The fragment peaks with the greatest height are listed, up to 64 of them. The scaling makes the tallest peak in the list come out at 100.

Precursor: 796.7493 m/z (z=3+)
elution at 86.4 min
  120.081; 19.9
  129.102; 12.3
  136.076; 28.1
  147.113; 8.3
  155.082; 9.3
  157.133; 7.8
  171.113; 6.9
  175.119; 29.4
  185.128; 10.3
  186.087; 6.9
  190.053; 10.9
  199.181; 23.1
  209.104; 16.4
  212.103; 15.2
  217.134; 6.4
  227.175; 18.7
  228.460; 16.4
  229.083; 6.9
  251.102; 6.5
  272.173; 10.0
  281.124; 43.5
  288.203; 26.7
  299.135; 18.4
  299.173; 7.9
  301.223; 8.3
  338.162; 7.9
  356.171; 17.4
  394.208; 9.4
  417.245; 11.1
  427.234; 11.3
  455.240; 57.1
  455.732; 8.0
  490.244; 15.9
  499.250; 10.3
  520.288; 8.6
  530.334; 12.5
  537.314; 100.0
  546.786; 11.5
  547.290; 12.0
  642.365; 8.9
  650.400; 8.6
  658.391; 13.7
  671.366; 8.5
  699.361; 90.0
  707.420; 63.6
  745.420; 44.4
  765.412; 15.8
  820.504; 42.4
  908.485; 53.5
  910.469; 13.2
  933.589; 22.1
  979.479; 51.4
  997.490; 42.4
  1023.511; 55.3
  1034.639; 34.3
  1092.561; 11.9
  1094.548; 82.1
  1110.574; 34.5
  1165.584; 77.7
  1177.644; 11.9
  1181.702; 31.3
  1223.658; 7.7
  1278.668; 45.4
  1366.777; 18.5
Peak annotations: 175.12 y1 +R | 288.20 y2 +L | 417.25 y3 +E | 530.33 y4 +L | 658.39 y5 +Q | 745.42 y6 +S | 908.49 y7 +Y | 1023.51 y8 +D | 1094.55 y9 +A | 1165.58 y10 +A | 1278.67 y11 +L | 209.10 b2 +HA | 356.17 b3 +F | 455.24 b4 +V | 699.36 b6 +PF | 455.73 b9^2 +PGG | 997.49 b10 +S | 499.25 b10^2 | 1110.57 b11 +I | 1223.66 b12 +L | 338.16 b3-18 | 979.48 b10-18 | 490.24 b10-18^2 | 1092.56 b11-18 | 546.79 b11-18^2 | 671.37 a6 | 155.08 internal PG | 157.13 internal LA-28 | 185.13 internal LA | 212.10 internal PGG | 251.10 internal YS | 299.14 internal PGGS | 120.08 F immonium | 136.08 Y immonium | 547.29 b11-18^2 iso1
Putative peptide: HAFVPFPGGSILAADYSQLELR
Assignment confidence: 99%
Also possible: n/a
PTMs: none
Formula: C111H166N28O31
Monoisotopic mass: 2387.2274 Da
Mass error: -0.5 ppm
Intensity explained: 62%
Bonds covered: 17 of 21
Taxon: Homo sapiens
Precursor neutral mass: 2387.226 Da
Residues whose order the peaks leave open: H1-A2, P5-F6, P7-G9
Likely also present: LLGQFTLIGIPPAPR/2 at m/z 796.98, with 227.18 b2 | 272.17 y2 | 537.31 y5 | 650.40 y6 | 707.42 y7 | 820.50 y8 | 933.59 y9 | 1034.64 y10 | 1181.70 y11 | 1366.78 y13

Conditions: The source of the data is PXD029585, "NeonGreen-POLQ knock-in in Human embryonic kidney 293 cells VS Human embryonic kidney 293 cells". Species: Homo sapiens. Nuclear extracts (5 mg) immunoprecipitated with mNeonGreen-Trap magnetic agarose beads, on-bead trypsin/LysC digestion, C18 StageTip desalting; label-free nanoLC-MS/MS on Orbitrap Exploris 480. Conditions of this sample: strain: HEK-293T; material: nuclear extract; extract: mNeonGreen-Trap immunoprecipitation. Cleaved with trypsin. The measurements used Orbitrap Exploris 480 as the mass spectrometer and HCD for fragmentation.